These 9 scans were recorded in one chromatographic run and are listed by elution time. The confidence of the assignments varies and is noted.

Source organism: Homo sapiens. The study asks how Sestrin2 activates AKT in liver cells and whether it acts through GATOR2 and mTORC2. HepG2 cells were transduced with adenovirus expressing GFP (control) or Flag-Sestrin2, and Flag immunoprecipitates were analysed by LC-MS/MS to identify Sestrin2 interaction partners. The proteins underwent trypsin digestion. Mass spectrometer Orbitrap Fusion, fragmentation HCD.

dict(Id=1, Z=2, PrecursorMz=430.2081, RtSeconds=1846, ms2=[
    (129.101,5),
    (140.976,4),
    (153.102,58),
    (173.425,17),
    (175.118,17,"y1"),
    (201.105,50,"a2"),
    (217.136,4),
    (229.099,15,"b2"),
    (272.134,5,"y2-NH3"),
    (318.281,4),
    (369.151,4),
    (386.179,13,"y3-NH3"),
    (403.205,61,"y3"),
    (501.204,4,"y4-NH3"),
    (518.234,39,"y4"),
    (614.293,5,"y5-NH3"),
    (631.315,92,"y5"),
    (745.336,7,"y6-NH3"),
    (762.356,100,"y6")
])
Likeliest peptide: PMIDNNR, confident, 99%

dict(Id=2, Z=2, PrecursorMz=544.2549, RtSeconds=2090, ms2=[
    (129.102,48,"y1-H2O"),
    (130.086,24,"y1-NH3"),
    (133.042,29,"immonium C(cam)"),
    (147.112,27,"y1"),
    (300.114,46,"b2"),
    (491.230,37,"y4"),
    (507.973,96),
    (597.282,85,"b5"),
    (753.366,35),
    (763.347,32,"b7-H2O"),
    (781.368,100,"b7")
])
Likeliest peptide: C(+39.99)RPVTPSC(+57.02)K, likely, 75%

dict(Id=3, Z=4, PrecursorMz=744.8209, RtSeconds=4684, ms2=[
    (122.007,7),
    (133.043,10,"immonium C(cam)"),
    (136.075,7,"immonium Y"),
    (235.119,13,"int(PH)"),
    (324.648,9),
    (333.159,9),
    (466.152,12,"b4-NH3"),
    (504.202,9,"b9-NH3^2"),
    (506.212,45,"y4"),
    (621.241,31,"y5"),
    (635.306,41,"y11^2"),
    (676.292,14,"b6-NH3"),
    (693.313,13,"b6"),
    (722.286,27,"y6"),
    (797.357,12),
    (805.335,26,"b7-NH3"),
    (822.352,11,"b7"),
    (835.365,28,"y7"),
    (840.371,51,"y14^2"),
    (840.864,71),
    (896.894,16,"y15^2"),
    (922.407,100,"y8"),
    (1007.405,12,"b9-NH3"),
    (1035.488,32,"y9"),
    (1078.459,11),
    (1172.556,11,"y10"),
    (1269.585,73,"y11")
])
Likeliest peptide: QC(+57.02)HGPLESDC(+57.02)ISC(+57.02)YPHISLTN(+0.98)GNC(+57.02)R, confident, 99%

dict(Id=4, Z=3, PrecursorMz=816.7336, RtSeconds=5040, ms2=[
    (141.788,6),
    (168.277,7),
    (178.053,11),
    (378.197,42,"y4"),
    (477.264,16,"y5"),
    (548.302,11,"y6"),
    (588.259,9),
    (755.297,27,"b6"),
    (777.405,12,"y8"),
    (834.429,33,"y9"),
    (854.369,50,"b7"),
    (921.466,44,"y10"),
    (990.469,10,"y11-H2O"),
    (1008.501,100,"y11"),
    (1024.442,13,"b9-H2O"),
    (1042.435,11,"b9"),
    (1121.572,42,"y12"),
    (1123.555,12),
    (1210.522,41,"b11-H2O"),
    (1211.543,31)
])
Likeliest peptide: YEHD(-18.01)DIVSTVSVLSSGTQAVSGSK, unlikely, 15%; YEHDD(-18.01)IVSTVSVLSSGTQAVSGSK, unlikely, 15%; YE(-18.01)HDDIVSTVSVLSSGTQAVSGSK, unlikely, 5%
The site of the modification is ambiguous.

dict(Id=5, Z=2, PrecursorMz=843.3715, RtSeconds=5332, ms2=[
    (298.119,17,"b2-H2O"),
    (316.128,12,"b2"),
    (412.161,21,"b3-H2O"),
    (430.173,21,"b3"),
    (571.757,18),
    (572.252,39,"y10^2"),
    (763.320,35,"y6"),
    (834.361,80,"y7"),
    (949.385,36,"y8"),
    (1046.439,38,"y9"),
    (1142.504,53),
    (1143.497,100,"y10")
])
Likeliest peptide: EWNLPPN(+0.98)APAC(+57.02)MER, confident, 99%

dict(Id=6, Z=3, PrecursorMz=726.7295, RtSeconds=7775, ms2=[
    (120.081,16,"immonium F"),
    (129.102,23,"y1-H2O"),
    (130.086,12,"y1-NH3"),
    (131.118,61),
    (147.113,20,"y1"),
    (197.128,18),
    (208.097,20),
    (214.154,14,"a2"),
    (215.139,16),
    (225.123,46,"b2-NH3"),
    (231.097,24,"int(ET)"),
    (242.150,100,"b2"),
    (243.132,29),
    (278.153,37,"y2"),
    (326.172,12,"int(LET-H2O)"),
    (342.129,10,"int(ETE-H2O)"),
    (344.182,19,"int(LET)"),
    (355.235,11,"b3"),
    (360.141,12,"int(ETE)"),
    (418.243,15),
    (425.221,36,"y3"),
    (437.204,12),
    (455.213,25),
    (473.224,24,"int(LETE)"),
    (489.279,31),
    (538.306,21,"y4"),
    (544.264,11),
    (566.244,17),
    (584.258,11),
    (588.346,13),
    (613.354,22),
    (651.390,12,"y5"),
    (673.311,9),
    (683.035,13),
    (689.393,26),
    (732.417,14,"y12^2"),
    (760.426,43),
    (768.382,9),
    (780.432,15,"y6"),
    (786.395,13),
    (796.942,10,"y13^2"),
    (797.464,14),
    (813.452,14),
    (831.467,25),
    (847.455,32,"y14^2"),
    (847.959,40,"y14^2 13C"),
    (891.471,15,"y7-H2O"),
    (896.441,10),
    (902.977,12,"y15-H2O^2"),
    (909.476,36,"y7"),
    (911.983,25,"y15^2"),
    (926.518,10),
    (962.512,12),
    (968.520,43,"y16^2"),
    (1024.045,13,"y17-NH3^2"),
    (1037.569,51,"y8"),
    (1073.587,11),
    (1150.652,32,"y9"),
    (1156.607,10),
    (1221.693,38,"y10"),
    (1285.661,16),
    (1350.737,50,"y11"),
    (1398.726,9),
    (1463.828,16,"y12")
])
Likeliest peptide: LQLETEIEALKEELLFMK at M+1, probable, 90%

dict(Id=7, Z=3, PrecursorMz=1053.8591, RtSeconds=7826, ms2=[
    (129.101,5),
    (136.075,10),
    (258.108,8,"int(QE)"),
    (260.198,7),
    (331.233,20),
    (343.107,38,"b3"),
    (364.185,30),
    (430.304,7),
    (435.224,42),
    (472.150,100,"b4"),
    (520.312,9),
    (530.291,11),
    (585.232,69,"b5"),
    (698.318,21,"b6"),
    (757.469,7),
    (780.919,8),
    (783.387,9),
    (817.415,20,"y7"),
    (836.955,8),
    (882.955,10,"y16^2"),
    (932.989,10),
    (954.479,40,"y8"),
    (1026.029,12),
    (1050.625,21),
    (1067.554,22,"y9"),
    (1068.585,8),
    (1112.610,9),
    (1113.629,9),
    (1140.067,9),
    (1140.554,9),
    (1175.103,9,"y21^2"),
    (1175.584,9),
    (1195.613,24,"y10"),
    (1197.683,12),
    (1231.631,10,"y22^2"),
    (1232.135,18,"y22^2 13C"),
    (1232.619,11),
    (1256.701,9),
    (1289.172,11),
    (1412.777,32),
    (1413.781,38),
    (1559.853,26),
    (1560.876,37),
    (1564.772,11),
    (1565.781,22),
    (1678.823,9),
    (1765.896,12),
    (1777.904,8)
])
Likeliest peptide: C(+57.02)AQ(-17.03)ELLLANNWVGAQEALQLHESLQGQR, possible, 40%

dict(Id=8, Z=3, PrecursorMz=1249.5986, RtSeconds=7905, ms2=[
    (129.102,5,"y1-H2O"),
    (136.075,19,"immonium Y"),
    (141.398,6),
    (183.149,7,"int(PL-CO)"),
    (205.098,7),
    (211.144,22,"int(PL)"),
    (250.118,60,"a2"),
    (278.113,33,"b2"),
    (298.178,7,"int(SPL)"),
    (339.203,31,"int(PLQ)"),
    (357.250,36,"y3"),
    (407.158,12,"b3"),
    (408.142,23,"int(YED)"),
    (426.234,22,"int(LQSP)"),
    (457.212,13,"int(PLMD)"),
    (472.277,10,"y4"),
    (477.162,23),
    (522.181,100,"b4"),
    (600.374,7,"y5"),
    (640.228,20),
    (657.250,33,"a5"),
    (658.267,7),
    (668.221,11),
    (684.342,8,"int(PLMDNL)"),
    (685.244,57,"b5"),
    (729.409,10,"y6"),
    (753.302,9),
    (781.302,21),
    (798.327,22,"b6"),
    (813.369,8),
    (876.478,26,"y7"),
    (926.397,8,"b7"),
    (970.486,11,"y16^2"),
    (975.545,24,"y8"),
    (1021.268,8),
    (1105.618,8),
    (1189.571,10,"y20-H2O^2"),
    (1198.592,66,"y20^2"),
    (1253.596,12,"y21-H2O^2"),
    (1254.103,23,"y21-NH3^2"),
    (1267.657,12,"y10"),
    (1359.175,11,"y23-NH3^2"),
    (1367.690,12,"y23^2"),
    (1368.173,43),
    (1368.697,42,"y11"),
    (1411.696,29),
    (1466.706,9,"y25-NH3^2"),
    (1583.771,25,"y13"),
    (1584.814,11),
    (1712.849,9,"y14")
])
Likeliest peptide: (+57.02)-GYEDYLQSPLQPLMDNLESQTYEVFEKDPIK, likely, 70%

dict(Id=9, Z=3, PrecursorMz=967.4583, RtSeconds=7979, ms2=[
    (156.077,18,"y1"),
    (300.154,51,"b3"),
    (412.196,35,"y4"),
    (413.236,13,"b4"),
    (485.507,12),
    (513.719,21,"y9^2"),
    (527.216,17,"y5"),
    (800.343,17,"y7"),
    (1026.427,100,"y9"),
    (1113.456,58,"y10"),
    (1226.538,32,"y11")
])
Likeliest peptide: ADIIVSELLGSFADNELSPEC(+57.02)LDGAQH, probable, 90%